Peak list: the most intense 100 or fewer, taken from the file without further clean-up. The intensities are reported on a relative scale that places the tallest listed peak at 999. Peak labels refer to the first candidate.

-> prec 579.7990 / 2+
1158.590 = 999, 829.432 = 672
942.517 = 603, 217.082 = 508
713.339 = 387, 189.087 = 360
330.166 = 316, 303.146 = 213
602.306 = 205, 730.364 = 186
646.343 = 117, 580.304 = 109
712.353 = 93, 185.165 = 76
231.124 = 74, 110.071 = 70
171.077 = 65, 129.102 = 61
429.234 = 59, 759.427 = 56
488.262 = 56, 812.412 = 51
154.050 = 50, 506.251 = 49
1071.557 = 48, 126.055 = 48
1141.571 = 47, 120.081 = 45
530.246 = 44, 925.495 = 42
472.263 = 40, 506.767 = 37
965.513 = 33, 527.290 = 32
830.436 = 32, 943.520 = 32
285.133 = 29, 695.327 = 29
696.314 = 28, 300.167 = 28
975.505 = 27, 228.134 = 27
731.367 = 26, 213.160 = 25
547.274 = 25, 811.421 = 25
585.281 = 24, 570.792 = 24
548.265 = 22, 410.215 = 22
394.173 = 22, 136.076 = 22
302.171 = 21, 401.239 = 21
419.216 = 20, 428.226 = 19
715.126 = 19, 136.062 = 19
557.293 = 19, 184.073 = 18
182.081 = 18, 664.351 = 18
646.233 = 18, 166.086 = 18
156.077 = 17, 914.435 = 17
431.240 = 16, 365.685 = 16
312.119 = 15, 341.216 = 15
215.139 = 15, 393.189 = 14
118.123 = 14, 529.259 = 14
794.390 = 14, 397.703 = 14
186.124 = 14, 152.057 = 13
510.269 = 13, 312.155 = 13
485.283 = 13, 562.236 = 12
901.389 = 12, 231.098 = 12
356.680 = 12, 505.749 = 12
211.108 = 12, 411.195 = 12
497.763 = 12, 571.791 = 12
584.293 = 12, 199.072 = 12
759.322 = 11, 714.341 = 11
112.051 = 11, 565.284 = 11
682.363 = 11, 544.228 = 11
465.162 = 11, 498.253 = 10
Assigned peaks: 166.09 [y1] | 303.15 [y2] | 431.24 [y3] | 488.26 [y4] | 602.31 [y5] | 730.36 [y6] | 365.69 [y6(2+)] | 829.43 [y7] | 942.52 [y8] | 1071.56 [y9] | 217.08 [b2] | 330.17 [b3] | 429.23 [b4] | 557.29 [b5] | 285.13 [y2-H2O] | 585.28 [y5-NH3] | 713.34 [y6-NH3] | 812.41 [y7-NH3] | 925.50 [y8-NH3] | 199.07 [b2-H2O] | 312.16 [b3-H2O] | 975.51 [b9-H2O] | 189.09 [a2] | 302.17 [a3] | 401.24 [a4] | 570.79 [p-H2O(2+)] | 1158.59 [p] | 185.17 [IV-CO internal] | 186.12 [GK internal] | 213.16 [IV internal] | 228.13 [VQ internal] | 300.17 [NGK internal] | 341.22 [IVQ internal] | 428.23 [QNGK internal] | 110.07 [H immonium] | 120.08 [F immonium] | 714.34 [y6-NH3 M+1] | 731.37 [y6 M+1] | 830.44 [y7 M+1] | 943.52 [y8 M+1]
Putative peptide: SEIVQNGKHF
Confidence in the match: almost certain
Chemical formula: C51H79N15O16
Theoretical neutral mass: 1157.5829 Da
Matched intensity: 77%
Backbone bonds with an ion: 9 of 9
Protein's organism: Homo sapiens
Neutral mass: 1157.583 Da
Order not shown by the fragments: none

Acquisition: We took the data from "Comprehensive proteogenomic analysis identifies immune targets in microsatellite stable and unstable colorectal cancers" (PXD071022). Taxon: Homo sapiens. The sample: material: primary tumor tissue (sigmoid colon); clinical group: colon adenocarcinoma; extract: HLA class I peptides (W6/32 immunoprecipitation). Proteolytic digestion was not part of the sample preparation. Instrument = Orbitrap Ascend.